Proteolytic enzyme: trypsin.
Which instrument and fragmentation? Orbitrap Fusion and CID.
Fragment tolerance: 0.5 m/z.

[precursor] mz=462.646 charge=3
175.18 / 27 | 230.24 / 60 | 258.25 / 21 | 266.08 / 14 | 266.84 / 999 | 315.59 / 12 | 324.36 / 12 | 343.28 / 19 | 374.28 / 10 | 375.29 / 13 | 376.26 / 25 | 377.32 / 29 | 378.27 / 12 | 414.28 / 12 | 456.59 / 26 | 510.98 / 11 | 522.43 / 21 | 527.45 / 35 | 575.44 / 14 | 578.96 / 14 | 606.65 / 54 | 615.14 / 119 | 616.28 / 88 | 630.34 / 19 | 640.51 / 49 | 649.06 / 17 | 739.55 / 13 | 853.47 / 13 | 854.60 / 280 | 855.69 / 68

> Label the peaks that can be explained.
175.18: y1
266.84: y2^2+
522.43: y7^2+
343.28: b1
527.45: b3
640.51: b4
739.55: b5
854.60: b6
606.65: b7^2+
855.69: b6 isotope

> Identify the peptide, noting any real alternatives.
[+229.1629]-ILAIVDK[+229.1629]R
Confidence in the match: 99%
Other contenders: -

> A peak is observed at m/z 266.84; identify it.
Ion: y2^2+. m/z: 266.84. Corresponds to the last 2 residues (KR), charge 2+.

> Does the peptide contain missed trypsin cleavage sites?
1 in total, after K7.

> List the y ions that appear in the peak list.
y1, y2 and y7.